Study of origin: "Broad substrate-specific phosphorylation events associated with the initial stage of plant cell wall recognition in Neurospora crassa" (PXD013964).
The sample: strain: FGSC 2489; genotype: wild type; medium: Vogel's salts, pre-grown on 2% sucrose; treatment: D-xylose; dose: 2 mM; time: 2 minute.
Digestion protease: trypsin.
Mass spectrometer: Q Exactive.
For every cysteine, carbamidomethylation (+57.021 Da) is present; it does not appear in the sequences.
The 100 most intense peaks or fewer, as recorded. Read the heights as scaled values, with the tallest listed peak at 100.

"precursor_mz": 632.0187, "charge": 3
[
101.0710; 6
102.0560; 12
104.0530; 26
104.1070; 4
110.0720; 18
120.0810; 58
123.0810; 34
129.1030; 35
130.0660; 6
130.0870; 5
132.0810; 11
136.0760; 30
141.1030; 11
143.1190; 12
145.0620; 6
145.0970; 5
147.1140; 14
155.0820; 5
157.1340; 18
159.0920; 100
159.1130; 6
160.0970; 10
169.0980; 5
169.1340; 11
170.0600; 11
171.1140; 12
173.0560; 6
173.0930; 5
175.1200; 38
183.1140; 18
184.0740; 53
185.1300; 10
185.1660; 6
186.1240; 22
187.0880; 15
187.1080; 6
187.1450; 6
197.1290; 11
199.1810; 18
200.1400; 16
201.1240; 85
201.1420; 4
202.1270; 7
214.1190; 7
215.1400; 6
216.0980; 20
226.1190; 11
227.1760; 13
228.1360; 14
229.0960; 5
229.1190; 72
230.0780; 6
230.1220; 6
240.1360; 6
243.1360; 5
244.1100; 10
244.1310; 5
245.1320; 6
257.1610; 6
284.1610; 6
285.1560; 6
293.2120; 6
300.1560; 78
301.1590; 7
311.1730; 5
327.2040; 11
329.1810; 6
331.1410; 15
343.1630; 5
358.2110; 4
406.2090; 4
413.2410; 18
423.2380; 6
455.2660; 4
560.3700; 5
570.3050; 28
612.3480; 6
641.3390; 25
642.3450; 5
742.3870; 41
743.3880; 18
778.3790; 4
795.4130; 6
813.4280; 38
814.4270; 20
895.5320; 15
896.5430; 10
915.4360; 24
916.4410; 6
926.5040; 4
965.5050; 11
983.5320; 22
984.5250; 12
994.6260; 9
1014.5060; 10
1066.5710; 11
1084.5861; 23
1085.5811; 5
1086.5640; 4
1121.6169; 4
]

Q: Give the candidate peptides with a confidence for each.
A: DIAILGGGLTGLATAFFTR (99%)

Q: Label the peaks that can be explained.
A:
Imm-F: 120.0810
y1: 175.1200
a2: 201.1240
a2 isotope: 202.1270
ATA-18 internal: 226.1190
LGG internal: 228.1360
b2: 229.1190
b2 isotope: 230.1220
ATA internal: 244.1310
LGGG internal: 285.1560
b3: 300.1560
b3 isotope: 301.1590
GGLT internal: 329.1810
y3-17: 406.2090
b4: 413.2410
y3: 423.2380
y4: 570.3050
y5: 641.3390
y5 isotope: 642.3450
y6: 742.3870
y6 isotope: 743.3880
y7-18: 795.4130
y7: 813.4280
y7 isotope: 814.4270
y8: 926.5040
y9: 983.5320
y10-18: 1066.5710
y10: 1084.5861
y10 isotope: 1085.5811

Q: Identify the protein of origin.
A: Protoporphyrinogen oxidase (NCU16396, V5IQT0), residues 79 to 97.